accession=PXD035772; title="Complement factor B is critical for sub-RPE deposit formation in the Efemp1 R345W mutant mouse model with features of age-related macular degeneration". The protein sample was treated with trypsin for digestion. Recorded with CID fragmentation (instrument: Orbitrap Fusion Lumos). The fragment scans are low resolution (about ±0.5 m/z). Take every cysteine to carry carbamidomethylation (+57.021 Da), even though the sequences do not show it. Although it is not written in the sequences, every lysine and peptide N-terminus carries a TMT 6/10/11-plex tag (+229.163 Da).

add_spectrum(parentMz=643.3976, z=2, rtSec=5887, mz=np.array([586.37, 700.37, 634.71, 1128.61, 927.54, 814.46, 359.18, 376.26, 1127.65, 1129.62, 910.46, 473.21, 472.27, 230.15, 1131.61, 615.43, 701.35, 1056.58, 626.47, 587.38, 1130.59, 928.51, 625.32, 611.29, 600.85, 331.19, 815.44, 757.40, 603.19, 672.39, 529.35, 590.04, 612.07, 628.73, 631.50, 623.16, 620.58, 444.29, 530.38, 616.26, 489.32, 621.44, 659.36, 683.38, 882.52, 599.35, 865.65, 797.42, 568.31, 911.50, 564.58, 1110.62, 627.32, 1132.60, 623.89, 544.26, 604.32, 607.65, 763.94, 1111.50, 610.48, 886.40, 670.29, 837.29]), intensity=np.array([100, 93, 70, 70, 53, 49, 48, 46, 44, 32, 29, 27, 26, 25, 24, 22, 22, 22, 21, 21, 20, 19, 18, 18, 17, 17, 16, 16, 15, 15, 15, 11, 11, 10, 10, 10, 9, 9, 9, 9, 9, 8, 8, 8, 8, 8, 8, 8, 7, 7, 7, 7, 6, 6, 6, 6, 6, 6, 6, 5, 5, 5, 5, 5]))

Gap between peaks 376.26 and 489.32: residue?
Measured gap 113.06 versus residue mass 113.08: a match to leucine or isoleucine (L/I).

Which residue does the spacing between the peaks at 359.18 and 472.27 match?
The interval measures 113.09 and matches leucine or isoleucine (L/I), residue mass 113.08.

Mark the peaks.
331.19: a(1)
359.18: b(1)
376.26: y(1)
444.29: a(2)
472.27: b(2)
489.32: y(2)
529.35: b(3)
586.37: y(3)
587.38: y(3) M+1
634.71: precursor-H2O²⁺
672.39: a(5)
683.38: y(4)-NH3 or b(5)-NH3
700.37: y(4) or b(5)
757.40: y(5)
814.46: y(6)
815.44: y(6) M+1
882.52: a(7)
910.46: b(7)
911.50: b(7) M+1
927.54: y(7)
928.51: y(7) M+1

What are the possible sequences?
ELGGNPLK [99%]

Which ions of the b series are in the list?
b1, b2, b3 and b7.

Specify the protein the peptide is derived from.
Decorin (Dcn, P28654), residues 175 to 182.

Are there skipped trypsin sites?
It has none.

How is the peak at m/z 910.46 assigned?
m/z 910.46 represents b(7), namely the first 7 residues (ELGGNPL), charge 1+.